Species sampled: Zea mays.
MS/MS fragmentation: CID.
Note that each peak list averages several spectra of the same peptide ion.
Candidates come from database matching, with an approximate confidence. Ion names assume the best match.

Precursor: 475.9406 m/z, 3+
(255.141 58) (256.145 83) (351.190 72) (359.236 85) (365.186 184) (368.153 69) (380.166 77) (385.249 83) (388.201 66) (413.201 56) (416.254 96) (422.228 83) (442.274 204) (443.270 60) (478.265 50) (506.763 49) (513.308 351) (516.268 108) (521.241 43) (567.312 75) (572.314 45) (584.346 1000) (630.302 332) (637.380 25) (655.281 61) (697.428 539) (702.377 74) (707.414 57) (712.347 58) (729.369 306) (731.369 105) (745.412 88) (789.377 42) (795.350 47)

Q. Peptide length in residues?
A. Residue count: 13.

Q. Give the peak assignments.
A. y6 (584.346), y7 (697.428), y5 (513.308), b5 (630.302), b6 (729.369), y4 (442.274), b6^2 (365.186), b4 (516.268), y3 (385.249), int(HQN) (380.166), y6-NH3 (567.312), b3 (388.201), y4 iso1 (443.270), y2-NH3 (255.141), b6-NH3 (712.347)

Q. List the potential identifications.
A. HLHQNVIAAGLPR
Confidence in the match: very strong
Lower-ranked matches: none found

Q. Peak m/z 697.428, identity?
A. Ion y7 is the peak at m/z 697.428: the last 7 residues (IAAGLPR), charge 1+.

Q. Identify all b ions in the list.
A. b3, b4, b5 and b6.

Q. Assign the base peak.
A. m/z 584.346 corresponds to y6, i.e. the last 6 residues (AAGLPR), charge 1+.

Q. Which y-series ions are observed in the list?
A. y3, y4, y5, y6 and y7.